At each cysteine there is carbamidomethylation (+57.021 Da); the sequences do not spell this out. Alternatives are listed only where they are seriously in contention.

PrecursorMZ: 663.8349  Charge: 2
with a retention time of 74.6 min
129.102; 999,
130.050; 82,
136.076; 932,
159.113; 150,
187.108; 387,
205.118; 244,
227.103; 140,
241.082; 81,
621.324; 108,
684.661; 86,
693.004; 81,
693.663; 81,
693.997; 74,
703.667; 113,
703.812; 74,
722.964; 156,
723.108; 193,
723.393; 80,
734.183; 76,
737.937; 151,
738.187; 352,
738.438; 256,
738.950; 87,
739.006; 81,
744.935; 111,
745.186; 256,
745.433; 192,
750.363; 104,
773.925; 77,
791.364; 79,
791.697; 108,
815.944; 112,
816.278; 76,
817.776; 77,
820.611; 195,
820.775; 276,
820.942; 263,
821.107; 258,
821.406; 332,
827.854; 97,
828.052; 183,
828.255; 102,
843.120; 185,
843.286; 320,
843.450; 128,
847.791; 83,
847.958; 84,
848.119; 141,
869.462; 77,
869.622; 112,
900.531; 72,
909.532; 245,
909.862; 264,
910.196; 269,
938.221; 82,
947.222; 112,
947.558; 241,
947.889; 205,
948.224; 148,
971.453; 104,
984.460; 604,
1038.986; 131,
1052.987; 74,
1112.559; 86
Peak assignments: [(136.076, "imm. Y"), (187.108, "a2"), (621.324, "y5"), (750.363, "y6"), (821.406, "y7"), (984.460, "y8"), (1112.559, "y9")]
Candidate sequences:
#1 DVKYAELRAMM: 99%
Modified residues: none
Monoisotopic mass: 1325.6472 Da
Intensity explained: 22%
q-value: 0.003
Protein match: Longitudinals lacking protein-like isoform X1 (LOC113498135, A0A7E5VZW9)
Taxon: Trichoplusia ni
Precursor neutral mass: 1325.655 Da
Residues the ladder does not order: D1-V2, L7-M11

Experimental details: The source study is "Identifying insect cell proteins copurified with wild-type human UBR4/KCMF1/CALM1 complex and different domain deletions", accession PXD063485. Sample from Trichoplusia ni. Complexes overexpressed in High Five cells, purified by HisTrap and size-exclusion chromatography; in-solution urea denaturation, DTT/IAA, digestion with trypsin, LysC or AspN (semi-specific N-terminal search); Orbitrap Exploris 480. Sample details: strain: High Five cells; material: purified recombinant human UBR4/KCMF1/CALM1 complex with copurified insect proteins; extract: HisTrap affinity and size-exclusion purification. Proteins were proteolysed with Asp-N. Spectra were recorded on Orbitrap Exploris 480 using HCD fragmentation.